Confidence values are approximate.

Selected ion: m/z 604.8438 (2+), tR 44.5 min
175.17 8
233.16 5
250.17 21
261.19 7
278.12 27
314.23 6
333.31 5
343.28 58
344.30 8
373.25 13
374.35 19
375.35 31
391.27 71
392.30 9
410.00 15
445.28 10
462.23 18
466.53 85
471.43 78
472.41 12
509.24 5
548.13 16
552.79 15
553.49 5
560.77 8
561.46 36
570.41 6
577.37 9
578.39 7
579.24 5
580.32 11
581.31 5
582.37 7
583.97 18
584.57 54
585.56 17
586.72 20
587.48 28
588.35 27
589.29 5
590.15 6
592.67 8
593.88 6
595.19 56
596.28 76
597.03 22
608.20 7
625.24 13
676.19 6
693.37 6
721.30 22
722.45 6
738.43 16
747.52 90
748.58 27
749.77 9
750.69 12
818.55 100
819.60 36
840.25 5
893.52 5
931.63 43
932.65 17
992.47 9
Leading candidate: NYLAYLKPAR
Chance of being right: 99%
Calculated monoisotopic mass: 1207.6713 Da
Share of listed intensity explained: 68%
Bond coverage: 8 of 9
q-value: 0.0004
Observed mass: 1207.673 Da
Order not fixed by the main ion series: P8-A9
Assigned peaks:
mz,ion
175.17,y1
343.28,y3
471.43,y4
584.57,y5
747.52,y6
818.55,y7
410.00,y7^2
931.63,y8
466.53,y8^2
548.13,y9^2
278.12,b2
391.27,b3
462.23,b4
625.24,b5
738.43,b6
261.19,b2-NH3
373.25,b3-H2O
445.28,b4-NH3
250.17,a2
374.35,y6^2 or b3-NH3
596.28,precursor-H2O^2
392.30,b3+i
472.41,y4+i
585.56,y5+i
748.58,y6+i
819.60,y7+i
932.65,y8+i

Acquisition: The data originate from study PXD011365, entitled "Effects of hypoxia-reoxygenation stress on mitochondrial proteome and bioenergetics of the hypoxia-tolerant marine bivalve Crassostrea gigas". organism=Magallana gigas. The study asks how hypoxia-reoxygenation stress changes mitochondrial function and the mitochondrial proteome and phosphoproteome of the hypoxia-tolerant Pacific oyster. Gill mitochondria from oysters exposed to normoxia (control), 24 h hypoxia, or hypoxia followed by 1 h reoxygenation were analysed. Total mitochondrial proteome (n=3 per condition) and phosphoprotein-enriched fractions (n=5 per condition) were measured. Experimental condition: material: gill mitochondria. Proteins were digested with trypsin. Peptide fragmentation: CID. Fragment masses are of low resolution, good to about 0.5 m/z.